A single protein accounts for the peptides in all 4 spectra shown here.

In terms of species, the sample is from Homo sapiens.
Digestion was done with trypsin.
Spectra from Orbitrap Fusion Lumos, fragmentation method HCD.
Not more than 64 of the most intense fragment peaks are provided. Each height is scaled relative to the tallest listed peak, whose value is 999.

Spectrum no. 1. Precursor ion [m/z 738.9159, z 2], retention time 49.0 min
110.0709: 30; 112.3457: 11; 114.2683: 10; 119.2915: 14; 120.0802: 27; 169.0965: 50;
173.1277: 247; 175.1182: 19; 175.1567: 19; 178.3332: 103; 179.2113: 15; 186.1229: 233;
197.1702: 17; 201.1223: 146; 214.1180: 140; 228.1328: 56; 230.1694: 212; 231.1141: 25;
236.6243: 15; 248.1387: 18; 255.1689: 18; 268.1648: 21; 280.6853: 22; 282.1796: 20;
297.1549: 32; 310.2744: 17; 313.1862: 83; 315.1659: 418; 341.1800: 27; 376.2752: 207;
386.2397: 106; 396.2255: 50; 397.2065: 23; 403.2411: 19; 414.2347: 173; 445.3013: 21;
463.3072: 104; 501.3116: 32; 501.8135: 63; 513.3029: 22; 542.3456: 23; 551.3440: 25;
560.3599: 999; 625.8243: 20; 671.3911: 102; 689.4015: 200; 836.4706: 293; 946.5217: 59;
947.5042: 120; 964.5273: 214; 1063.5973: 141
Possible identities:
1. TVNVVQFEPSK(+229.16) - 99%
Peak identities:
y3	560.3599
b3	315.1659
y5	836.4706
a2	173.1277
int VN-CO	186.1229
y6	964.5273
whole tag	230.1694
y1	376.2752
y4	689.4015
b4	414.2347
b2	201.1223
y7	1063.5973
int VN	214.1180
y6-NH3	947.5042
a4	386.2397
y2	463.3072
y4-H2O	671.3911
int VNV	313.1862
y6-H2O	946.5217
int VQ	228.1328
b4-H2O	396.2255
b3-H2O	297.1549
F immonium	120.0802
y3-H2O	542.3456
b4-NH3	397.2065
b5	513.3029
y2-H2O	445.3013

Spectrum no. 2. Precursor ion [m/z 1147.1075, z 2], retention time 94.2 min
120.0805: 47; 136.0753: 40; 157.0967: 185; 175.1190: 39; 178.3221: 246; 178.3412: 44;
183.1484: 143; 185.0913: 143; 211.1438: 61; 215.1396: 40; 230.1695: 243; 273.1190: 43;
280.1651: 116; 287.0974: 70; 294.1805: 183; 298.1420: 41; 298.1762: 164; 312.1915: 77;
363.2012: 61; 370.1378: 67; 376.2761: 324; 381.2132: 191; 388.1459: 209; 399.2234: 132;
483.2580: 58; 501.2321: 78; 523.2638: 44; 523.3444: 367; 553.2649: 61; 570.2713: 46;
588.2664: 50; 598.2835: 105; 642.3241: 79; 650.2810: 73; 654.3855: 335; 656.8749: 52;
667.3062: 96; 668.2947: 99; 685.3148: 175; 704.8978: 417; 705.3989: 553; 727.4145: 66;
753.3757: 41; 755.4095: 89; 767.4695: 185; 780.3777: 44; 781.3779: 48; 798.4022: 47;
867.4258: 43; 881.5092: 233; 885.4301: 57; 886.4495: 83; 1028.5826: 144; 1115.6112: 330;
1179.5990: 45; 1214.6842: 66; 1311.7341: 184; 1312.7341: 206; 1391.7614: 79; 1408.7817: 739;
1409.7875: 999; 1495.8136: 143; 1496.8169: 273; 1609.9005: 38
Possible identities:
1. SPITGNDLSPPVSFNLMFK(+229.16) - 99%
Peak identities:
y10 M+1	1409.7875
y10	1408.7817
y10++ M+1	705.3989
y10++	704.8978
y2	523.3444
y3	654.3855
y7	1115.6112
y1	376.2761
whole tag	230.1695
y5	881.5092
int TGND	388.1459
y9 M+1	1312.7341
b4-H2O	381.2132
y4	767.4695
a2	157.0967
y9	1311.7341
int PPV	294.1805
b7	685.3148
b3	298.1762
y6	1028.5826
int PI-CO	183.1484
b2	185.0913
y11	1495.8136
b4	399.2234
b3-H2O	280.1651
int PITGND	598.2835
b7-NH3	668.2947
b7-H2O	667.3062
int PPVSFN	642.3241
y10-NH3	1391.7614
int PIT	312.1915
int GND	287.0974
y8	1214.6842
int PI	211.1438
b6-NH3	553.2649
int PITGN	483.2580
b9	885.4301
b8-NH3	781.3779
b8	798.4022
F immonium	120.0805
int TGN	273.1190
b9-H2O	867.4258
int IT	215.1396

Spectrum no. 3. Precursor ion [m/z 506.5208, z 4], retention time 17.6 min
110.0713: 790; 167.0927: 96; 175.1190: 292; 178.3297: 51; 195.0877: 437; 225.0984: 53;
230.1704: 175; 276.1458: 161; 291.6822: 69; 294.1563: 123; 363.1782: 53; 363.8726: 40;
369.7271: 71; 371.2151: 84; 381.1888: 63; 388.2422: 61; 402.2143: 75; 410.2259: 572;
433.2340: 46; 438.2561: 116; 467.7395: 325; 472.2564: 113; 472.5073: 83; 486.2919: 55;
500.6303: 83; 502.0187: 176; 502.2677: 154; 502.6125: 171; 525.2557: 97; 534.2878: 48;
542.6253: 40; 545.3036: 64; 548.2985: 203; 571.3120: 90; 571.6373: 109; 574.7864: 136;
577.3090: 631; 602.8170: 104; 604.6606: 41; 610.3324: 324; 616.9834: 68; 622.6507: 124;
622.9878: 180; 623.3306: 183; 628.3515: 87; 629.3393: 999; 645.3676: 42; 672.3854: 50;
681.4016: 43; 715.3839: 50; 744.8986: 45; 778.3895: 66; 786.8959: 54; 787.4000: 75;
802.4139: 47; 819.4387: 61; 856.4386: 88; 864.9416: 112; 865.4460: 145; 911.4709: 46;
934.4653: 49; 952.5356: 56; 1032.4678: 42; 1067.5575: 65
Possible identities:
1. HGVSHK(+229.16)VDDSSGSIGRR - 99%
Peak identities:
y16+++	629.3393
H immonium	110.0713
y14+++	577.3090
y8++	410.2259
b2	195.0877
y9++	467.7395
y15+++	610.3324
y1	175.1190
y13+++	548.2985
parent-H2O++++	502.0187
whole tag	230.1704
y12+++	502.6125
b3-H2O	276.1458
parent-NH3++++	502.2677
y11++	574.7864
b3	294.1563
b6++	438.2561
y16++++	472.2564
b9++	602.8170
y10++	525.2557
a2	167.0927
y6-NH3	628.3515
y3-NH3	371.2151
y16++++ M+1	472.5073
b9+++	402.2143
b16+++	616.9834
b8++	545.3036
b4	381.1888
y8	819.4387
y3	388.2422
b4-H2O	363.1782
int SH	225.0984
y7-NH3	715.3839
y9	934.4653
y8-NH3	802.4139
y14++++	433.2340
y12-NH3++	744.8986
y10-NH3	1032.4678
b8+++	363.8726

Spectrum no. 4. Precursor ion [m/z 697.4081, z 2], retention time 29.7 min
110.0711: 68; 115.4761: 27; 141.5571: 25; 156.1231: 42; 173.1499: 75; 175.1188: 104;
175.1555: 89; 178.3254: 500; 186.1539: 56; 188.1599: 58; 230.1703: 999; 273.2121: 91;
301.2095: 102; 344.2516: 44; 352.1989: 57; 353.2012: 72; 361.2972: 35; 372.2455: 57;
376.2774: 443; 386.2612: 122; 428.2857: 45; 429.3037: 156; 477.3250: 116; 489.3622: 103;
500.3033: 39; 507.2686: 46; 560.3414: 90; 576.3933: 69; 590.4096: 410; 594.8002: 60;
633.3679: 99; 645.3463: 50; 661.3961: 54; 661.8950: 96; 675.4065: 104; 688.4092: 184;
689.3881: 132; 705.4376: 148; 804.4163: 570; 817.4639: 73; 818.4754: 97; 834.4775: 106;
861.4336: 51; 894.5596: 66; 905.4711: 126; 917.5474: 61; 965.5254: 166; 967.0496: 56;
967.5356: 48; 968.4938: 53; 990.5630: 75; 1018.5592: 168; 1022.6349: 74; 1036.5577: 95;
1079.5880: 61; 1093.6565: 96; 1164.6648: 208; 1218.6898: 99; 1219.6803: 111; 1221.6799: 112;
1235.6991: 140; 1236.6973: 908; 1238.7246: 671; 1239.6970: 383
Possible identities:
1. AK(+229.16)MEDTLK(+229.16) - 99%
Peak identities:
whole tag	230.1703
b5	804.4163
y1	376.2774
y3	590.4096
parent-H2O++	688.4092
y6	965.5254
b2	429.3037
y4	705.4376
b4	689.3881
b6	905.4711
y5	834.4775
y2	489.3622
y7++	661.8950
b3	560.3414
a4	661.3961

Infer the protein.
Glycine--tRNA ligase (GARS1, P41250).

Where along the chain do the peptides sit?
AKMEDTLK (122-129), SPITGNDLSPPVSFNLMFK (265-283), TVNVVQFEPSK (491-501), HGVSHKVDDSSGSIGRR (641-657).

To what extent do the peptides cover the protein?
The covered part amounts to 55 of 739 residues (7%).